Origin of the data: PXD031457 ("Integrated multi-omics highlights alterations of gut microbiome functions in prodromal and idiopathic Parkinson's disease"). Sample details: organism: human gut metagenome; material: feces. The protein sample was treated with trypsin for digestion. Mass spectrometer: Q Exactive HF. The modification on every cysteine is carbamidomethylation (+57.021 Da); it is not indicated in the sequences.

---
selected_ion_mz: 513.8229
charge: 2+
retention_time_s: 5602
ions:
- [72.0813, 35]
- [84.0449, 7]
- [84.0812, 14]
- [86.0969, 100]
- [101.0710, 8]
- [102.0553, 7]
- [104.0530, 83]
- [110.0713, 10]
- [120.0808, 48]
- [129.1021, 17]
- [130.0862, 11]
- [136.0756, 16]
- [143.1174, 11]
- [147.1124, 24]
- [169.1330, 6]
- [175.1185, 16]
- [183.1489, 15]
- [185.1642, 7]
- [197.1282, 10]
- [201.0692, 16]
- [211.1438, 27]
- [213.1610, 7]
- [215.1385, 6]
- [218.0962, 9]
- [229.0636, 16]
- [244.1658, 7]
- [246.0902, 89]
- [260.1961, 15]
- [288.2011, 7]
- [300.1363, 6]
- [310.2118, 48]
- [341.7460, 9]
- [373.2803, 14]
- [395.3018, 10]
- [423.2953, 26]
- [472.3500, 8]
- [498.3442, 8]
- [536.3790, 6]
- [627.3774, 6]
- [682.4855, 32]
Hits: {"MNVPLVILK": 0.99}
Modifications: none
Elemental formula: C48H87N11O11S
Precursor error: +0.5 ppm
Intensity explained: 77%
Fragment annotation: Imm-V = 72.0813, Imm-K-NH3 = 84.0812, Imm-L/I = 86.0969, Imm-M = 104.0530, y1-H2O = 129.1021, y1-NH3 = 130.0862, y1 = 147.1124, int VP-CO = 169.1330, int PL-CO = 183.1489, int LV-CO = 185.1642, int VP = 197.1282, int PL = 211.1438, int LV = 213.1610, a2 = 218.0962, b2-NH3 = 229.0636, b2 = 246.0902, y2 = 260.1961, int VPL = 310.2118, y6 2+ = 341.7460, y3 = 373.2803, int PLVI = 423.2953, y4 = 472.3500, int PLVIL = 536.3790, y6 = 682.4855